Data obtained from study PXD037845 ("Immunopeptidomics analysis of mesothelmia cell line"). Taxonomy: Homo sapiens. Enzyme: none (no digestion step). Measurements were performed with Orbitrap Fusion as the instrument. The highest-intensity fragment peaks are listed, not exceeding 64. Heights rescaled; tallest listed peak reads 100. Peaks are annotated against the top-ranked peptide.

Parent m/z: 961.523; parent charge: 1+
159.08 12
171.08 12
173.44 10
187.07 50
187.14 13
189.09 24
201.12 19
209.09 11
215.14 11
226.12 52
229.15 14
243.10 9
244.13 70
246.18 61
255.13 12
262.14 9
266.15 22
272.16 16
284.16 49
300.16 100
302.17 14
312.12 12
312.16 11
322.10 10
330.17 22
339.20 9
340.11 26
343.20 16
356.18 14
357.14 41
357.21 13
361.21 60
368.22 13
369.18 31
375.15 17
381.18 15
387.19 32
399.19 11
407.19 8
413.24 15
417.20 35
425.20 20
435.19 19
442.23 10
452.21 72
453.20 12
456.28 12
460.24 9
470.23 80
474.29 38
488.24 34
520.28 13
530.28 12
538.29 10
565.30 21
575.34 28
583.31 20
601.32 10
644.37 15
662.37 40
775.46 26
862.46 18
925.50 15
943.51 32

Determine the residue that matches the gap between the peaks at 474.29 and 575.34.
With a residue mass of 101.05, threonine (T) matches the gap of 101.05.

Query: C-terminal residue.
The residue is valine (V).

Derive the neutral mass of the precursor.
960.516 Da, which is the difference m/z − 1.00728 multiplied by 1.

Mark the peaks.
y2 +KV 246.18, y3 +D 361.21, y4 +I 474.29, y5 +T 575.34, y6 +S 662.37, y7 +I 775.46, b2 +GE 187.07, b3 +I 300.16, b4 +S 387.19, b5 +T 488.24, b6 +I 601.32, y3-H2O 343.20, y4-H2O 456.28, y6-H2O 644.37, b4-H2O 369.18, b5-H2O 470.23, b6-H2O 583.31, a2 159.08, a3 272.16, a5 460.24, p-H2O 943.51, internal ST-H2O 171.08, internal TI-CO 187.14, internal ST 189.09, internal IS 201.12, internal TI 215.14, internal DK 244.13, internal IST-H2O 284.16, internal IST 302.17, internal EIS-H2O 312.16, internal EIS 330.17, internal IDK 357.21, internal STID 417.20

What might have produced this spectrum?
GEISTIDKV (99%)